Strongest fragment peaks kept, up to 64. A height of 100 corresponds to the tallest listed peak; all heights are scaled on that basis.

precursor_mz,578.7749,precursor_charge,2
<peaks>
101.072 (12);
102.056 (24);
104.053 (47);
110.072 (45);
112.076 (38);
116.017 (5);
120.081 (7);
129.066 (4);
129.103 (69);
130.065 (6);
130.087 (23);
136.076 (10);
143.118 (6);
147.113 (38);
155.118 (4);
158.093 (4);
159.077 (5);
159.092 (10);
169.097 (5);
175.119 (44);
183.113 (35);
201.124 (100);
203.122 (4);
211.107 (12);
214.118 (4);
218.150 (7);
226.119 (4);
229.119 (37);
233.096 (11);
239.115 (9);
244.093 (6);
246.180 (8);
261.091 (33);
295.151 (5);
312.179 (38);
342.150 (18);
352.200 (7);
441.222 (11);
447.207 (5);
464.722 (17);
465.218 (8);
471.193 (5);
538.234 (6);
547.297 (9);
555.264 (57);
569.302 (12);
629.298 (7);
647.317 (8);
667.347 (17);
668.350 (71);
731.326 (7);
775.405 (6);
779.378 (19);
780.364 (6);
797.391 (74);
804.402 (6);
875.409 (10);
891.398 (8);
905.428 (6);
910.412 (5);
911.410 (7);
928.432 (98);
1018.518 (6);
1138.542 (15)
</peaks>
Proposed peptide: EVMELNEHR
Probability: 0.99
Also possible: none
Bonds covered: 7 of 8
Residues the ladder does not order: E1-V2
Annotation: {"a2": 201.124, "y7": 928.432, "y6": 797.391, "y5": 668.350, "y4": 555.264, "imm. M": 104.053, "imm. H": 110.072, "y1": 175.119, "y2": 312.179, "b2": 229.119, "int(ME)": 261.091, "a1": 102.056, "y6-H2O": 779.378, "b3-H2O": 342.150, "y7^2+": 464.722, "b2-H2O": 211.107, "y3": 441.222, "int(ME-CO)": 233.096, "y7-NH3": 911.410, "y4-NH3": 538.234, "int(NE)": 244.093, "y6-NH3": 780.364, "b4-H2O": 471.193, "y2-NH3": 295.151, "y1-NH3": 158.093}

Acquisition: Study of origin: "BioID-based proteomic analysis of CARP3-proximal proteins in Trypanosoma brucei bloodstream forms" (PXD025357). Species: Trypanosoma brucei. Sample details: material: cells; time: bloodstream form. Cleaved with trypsin. Analysis was carried out on Q Exactive. Fragment m/z values are singly charged equivalents where a charge could be assigned, and as recorded otherwise.